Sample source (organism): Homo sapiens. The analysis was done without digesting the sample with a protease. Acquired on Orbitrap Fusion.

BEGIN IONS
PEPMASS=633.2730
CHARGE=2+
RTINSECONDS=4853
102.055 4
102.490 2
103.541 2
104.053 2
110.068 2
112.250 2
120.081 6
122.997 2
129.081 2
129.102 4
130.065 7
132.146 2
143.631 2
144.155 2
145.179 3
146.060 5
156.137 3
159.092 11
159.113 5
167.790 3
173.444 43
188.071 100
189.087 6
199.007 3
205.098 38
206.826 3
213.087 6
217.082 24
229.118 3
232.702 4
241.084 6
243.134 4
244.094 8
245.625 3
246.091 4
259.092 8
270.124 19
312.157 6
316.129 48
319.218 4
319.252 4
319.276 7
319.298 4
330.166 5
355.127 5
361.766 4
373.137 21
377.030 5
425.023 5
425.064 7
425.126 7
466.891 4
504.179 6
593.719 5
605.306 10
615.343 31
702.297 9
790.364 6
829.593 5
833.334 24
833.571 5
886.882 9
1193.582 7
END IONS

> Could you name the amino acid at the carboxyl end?
Tryptophan, symbol W.

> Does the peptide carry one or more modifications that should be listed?
No modifications to list.

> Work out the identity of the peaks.
| m/z | ion |
|---|---|
| 102.055 | imm E |
| 104.053 | imm M |
| 159.092 | imm W |
| 189.087 | a2 |
| 205.098 | y1 |
| 217.082 | b2 |
| 312.157 | b3-H2O |
| 316.129 | y2-H2O |
| 330.166 | b3 |
| 355.127 | int(EEN-H2O) |
| 373.137 | int(EEN) |
| 504.179 | int(EENM) |
| 702.297 | b6 |
| 833.334 | b7 |

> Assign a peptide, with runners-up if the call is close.
SEIEENMVEW
Confidence: 99%

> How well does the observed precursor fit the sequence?
The calculated m/z equals 633.2714; accordingly, the error equals +2.6 ppm.

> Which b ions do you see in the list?
b2, b3, b6 and b7.